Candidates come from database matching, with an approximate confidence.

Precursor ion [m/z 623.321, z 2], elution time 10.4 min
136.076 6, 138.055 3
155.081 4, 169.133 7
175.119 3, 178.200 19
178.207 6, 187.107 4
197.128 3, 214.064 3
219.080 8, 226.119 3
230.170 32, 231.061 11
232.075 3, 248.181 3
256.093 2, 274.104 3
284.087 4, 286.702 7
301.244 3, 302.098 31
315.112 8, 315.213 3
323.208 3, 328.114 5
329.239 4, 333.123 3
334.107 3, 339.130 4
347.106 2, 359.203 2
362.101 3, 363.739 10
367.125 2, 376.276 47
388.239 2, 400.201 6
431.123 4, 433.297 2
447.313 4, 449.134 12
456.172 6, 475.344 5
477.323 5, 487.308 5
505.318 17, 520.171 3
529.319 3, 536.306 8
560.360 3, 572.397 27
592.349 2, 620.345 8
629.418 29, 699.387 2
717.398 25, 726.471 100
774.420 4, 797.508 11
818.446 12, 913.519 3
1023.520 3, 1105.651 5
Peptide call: DDAM(ox)APGPVK(tmt) [very high]
Modified residues: oxidation on M4 and a TMT 6/10/11-plex tag on K10; Calculated monoisotopic mass: 1244.6274 Da; Cleavages seen: 8 of 9; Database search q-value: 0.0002; Neutral mass: 1244.627 Da
Annotation:
internal PG: 155.081
internal PV-CO: 169.133
internal PV: 197.128
internal AM(ox): 219.080
internal APG: 226.119
whole tag: 230.170
b2: 231.061
a3: 274.104
b3-H2O: 284.087
b3: 302.098
internal DAM(ox): 334.107
y5²⁺: 363.739
y1: 376.276
b4-H2O: 431.123
b4: 449.134
b5-CH4SO: 456.172
y2: 475.344
b5: 520.171
y3: 572.397
y4: 629.418
y5: 726.471
y6: 797.508

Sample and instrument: organism=Mus musculus. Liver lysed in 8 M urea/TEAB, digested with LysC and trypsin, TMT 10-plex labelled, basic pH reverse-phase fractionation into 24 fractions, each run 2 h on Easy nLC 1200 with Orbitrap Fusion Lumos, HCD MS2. Sample details: run type: fraction series; material: liver; genotype: Hlcs floxed; time: 24 h fasted; tmt mix: eGFP-injected control and iCre-injected Hlcs liver knockout; fraction: 1. Protease for the digest: trypsin. The mass spectrometer used was Orbitrap Fusion Lumos, with HCD as the fragmentation method.